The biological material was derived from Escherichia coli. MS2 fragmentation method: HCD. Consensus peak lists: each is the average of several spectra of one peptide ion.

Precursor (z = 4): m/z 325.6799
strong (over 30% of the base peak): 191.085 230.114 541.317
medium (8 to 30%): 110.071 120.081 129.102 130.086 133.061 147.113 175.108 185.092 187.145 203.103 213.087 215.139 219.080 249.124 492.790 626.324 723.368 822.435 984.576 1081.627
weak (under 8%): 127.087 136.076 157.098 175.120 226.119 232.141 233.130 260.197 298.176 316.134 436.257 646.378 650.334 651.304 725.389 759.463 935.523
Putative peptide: M[Oxidation]APPQISAEVLK - very strong
Molecular formula: C57H98N14O18S
Calculated monoisotopic mass: 1298.6904 Da
Backbone bonds with an ion: 6 of 11
Residues whose order the peaks leave open: M1-A2, P4-Q5, S7-V10
Explained peaks:
m/z 541.317: y10(2+)
m/z 191.085: a2
m/z 130.086: y1-NH3
m/z 1081.627: y10
m/z 147.113: y1
m/z 984.576: y9
m/z 492.790: y9(2+)
m/z 219.080: b2
m/z 129.102: y1-H2O
m/z 626.324: int PQISAE
m/z 260.197: y2
m/z 646.378: y6
m/z 759.463: y7
m/z 436.257: int PPQI
m/z 226.119: int PQ
m/z 316.134: b3